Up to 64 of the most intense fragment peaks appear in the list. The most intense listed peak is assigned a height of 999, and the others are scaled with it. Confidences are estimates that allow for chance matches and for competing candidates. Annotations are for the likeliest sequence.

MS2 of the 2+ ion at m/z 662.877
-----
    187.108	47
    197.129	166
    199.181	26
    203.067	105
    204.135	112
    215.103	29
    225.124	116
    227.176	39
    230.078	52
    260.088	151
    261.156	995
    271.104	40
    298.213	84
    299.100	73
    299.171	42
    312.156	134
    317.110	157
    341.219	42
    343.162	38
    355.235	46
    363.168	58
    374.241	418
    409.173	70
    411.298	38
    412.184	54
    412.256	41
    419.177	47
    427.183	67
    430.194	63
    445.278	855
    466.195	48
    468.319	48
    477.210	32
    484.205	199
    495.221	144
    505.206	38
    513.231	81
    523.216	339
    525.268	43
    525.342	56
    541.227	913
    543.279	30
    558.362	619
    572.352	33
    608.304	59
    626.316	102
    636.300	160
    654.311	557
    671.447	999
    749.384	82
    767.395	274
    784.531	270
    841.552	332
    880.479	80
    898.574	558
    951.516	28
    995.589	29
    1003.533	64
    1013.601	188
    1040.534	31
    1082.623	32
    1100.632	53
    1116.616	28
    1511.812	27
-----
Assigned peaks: 204.135: y2 +GK; 261.156: y3 +G; 374.241: y4 +I; 445.278: y5 +A; 558.362: y6 +I; 671.447: y7 +L; 784.531: y8 +L; 841.552: y9 +G; 898.574: y10 +G; 1013.601: y11 +D; 1100.632: y12 +S; 225.124: b2 +[-17.0265]-QL; 312.156: b3 +S; 427.183: b4 +D; 484.205: b5 +G; 541.227: b6 +G; 654.311: b7 +L; 767.395: b8 +L; 880.479: b9 +I; 951.516: b10 +A; 187.108: y2-NH3; 995.589: y11-H2O; 1082.623: y12-H2O; 409.173: b4-H2O; 466.195: b5-H2O; 523.216: b6-H2O; 636.300: b7-H2O; 749.384: b8-H2O; 197.129: a2; 513.231: a6; 626.316: a7; 199.181: LL-CO internal; 203.067: SD internal; 227.176: LL internal; 230.078: DGG internal; 260.088: SDG internal; 298.213: LIA internal; 299.171: AIGG internal; 317.110: SDGG internal; 341.219: GGLL internal; 343.162: DGGL internal; 355.235: IAIG internal; 411.298: LLIA internal
Possible identities: {"[-17.0265]-QLSDGGLLIAIGGK": "99%"}
Modifications: cyclisation to pyroglutamate on the N-terminus; Chemical formula: C59H101N15O19; Neutral mass: 1323.739 Da; Residues whose order the peaks leave open: Q1-L2, G13-K14

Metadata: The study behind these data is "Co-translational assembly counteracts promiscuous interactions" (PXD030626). The sample under study is from Saccharomyces cerevisiae. Conditions of this sample: material: affinity pull-down eluate. Enzymatic digestion was performed using trypsin. Note that the instrument was Orbitrap Fusion Lumos. Charge deconvolution was applied to those fragments whose charge was readable.